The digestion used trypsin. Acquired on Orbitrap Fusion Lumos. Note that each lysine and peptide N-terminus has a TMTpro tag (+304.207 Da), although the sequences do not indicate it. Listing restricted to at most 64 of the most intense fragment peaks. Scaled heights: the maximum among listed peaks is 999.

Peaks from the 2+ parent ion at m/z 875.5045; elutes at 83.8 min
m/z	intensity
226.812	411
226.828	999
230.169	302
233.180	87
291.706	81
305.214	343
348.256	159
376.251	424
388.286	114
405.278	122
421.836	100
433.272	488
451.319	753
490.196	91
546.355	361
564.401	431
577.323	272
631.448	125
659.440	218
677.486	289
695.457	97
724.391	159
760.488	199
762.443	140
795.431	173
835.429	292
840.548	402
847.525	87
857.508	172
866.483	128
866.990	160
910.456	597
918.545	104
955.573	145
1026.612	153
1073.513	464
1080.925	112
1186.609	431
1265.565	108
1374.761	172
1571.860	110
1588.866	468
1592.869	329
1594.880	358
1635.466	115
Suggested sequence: ASNFADYLLK
ID confidence: very high, 99%
Precursor error: -0.8 ppm | Matched intensity: 47% | Bond coverage: 8 of 9 | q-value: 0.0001 | Stretches of unproven order: S2-N3
Peak assignments: {"305.214": "whole tag", "348.256": "a1+", "376.251": "b1+", "451.319": "y1+", "564.401": "y2+", "577.323": "b3+", "677.486": "y3+", "724.391": "b4+", "795.431": "b5+", "840.548": "y4+", "866.990": "parent-NH3++", "910.456": "b6+", "955.573": "y5+", "1026.612": "y6+", "1073.513": "b7+", "1186.609": "b8+", "1374.761": "y9+"}